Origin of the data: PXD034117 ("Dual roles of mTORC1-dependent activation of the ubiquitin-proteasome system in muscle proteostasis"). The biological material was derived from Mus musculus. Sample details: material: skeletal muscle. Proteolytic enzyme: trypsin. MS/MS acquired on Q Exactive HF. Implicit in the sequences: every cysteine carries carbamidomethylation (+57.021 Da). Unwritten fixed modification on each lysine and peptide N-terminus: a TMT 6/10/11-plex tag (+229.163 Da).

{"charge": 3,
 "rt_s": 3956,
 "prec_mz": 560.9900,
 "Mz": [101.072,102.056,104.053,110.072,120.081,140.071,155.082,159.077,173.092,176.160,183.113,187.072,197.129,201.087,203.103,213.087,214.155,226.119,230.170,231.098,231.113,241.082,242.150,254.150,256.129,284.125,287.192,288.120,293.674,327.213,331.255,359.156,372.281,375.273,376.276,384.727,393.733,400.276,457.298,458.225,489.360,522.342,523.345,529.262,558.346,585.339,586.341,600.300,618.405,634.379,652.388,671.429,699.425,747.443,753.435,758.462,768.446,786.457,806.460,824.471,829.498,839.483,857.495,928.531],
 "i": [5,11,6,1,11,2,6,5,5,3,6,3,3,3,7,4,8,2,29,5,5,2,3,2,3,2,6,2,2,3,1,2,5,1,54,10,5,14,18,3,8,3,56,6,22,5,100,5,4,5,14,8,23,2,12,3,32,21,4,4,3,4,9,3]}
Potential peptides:
- GLGEISAATEFK (prob. 0.99)
Modified residues: only the fixed ones
Chemical formula: C70[13C]8H127N15[15N]2O23
Theoretical neutral mass: 1679.9500 Da
Error: -1.1 ppm
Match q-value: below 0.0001
Neutral mass: 1679.948 Da
Order not fixed by the main ion series: none
Fragment assignments: 376.276 (y1); 523.345 (y2); 652.388 (y3); 753.435 (y4); 824.471 (y5); 287.192 (b1); 400.276 (b2); 457.298 (b3); 586.341 (b4); 699.425 (b5); 786.457 (b6); 857.495 (b7); 928.531 (b8); 634.379 (y3-H2O); 806.460 (y5-H2O); 768.446 (b6-H2O); 839.483 (b7-H2O); 372.281 (a2); 558.346 (a4); 671.429 (a5); 758.462 (a6); 829.498 (a7); 155.082 (AT-H2O internal); 159.077 (SA internal); 173.092 (AT internal); 187.072 (GE internal); 203.103 (TE-CO internal); 213.087 (TE-H2O internal); 231.098 (TE internal); 102.056 (imm E); 120.081 (imm F); 230.170 (cleaved tag)